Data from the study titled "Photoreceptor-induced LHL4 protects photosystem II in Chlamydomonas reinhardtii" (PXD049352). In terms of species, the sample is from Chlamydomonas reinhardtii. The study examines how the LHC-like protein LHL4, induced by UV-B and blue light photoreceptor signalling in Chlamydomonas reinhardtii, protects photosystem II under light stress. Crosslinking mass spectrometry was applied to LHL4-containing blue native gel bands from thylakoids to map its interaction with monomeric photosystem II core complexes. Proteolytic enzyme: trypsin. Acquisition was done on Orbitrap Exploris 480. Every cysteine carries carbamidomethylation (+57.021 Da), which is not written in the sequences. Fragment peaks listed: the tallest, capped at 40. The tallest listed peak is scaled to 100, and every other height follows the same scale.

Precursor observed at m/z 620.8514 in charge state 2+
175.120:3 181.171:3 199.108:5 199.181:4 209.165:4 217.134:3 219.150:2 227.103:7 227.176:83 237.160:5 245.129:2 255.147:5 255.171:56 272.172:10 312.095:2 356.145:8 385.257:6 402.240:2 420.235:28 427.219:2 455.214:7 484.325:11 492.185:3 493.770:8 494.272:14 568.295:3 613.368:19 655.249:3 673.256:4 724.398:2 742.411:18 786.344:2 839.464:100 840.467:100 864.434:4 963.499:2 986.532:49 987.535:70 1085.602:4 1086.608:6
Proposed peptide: (+42.01)-LVFPEEVLPR (prob. 0.80)
Observed mass: 1239.688 Da
Peak identities:
  175.120 y1
  272.172 y2
  385.257 y3
  484.325 y4
  613.368 y5
  742.411 y6
  839.464 y7
  420.235 y7++
  986.532 y8
  493.770 y8++
  1085.602 y9
  255.171 b2
  402.240 b3
  255.147 y2-NH3
  724.398 y6-H2O
  237.160 b2-H2O
  227.176 a2
  199.108 PE-CO internal
  217.134 FP-CO internal
  227.103 PE internal
  245.129 FP internal
  356.145 PEE internal
  455.214 PEEV internal
  568.295 PEEVL internal
  840.467 y7 iso1